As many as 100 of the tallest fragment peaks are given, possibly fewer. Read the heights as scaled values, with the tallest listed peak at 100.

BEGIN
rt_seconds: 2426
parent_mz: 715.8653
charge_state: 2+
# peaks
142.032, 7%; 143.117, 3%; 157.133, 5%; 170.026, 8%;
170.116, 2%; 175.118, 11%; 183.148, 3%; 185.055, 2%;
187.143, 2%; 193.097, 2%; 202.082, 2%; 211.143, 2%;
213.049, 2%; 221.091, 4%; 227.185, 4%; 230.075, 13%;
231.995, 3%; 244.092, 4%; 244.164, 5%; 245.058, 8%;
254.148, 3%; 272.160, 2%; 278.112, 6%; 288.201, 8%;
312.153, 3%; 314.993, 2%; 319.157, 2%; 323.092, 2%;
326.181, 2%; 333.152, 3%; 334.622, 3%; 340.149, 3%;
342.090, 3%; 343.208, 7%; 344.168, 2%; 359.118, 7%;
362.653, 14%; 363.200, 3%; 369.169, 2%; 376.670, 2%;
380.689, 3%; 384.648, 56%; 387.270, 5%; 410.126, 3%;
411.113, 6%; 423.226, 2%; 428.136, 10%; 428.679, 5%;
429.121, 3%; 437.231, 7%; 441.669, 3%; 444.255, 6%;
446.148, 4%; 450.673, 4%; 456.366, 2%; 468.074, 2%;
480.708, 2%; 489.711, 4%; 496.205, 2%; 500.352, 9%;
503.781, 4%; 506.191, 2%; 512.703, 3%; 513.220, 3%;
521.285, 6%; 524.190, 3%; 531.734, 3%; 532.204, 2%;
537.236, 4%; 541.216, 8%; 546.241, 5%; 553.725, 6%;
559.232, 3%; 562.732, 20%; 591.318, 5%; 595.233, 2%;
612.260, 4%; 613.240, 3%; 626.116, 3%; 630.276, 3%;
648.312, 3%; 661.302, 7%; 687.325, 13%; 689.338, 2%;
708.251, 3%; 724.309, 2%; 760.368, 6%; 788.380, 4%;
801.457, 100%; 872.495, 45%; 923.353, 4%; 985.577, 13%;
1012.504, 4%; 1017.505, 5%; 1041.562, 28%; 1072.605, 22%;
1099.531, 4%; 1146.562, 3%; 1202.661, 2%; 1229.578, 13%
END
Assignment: DNESLAPIFTPAR
Posterior probability: 99%
Calculated mass: 1429.7201 Da
Precursor error: -2.9 ppm
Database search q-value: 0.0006
Fragment annotation:
175.12  y1
343.21  y3
444.26  y4
591.32  y5
801.46  y7
872.50  y8
985.58  y9
1072.61  y10
230.08  b2
359.12  b3
446.15  b4
559.23  b5
630.28  b6
326.18  y3-NH3
213.05  b2-NH3
342.09  b3-NH3
428.14  b4-H2O
429.12  b4-NH3
541.22  b5-H2O
612.26  b6-H2O
613.24  b6-NH3
202.08  a2
183.15  internal PI-CO
211.14  internal PI
244.09  internal NE
254.15  internal SLA-H2O
272.16  internal SLA

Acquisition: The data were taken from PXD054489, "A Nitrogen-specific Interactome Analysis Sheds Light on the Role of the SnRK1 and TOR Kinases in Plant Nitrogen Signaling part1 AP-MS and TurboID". Derived from Arabidopsis thaliana. Recorded for this sample: strain: PSB-D cell culture; material: cell suspension culture cells. The enzyme used for digestion was trypsin. Measured on Q Exactive.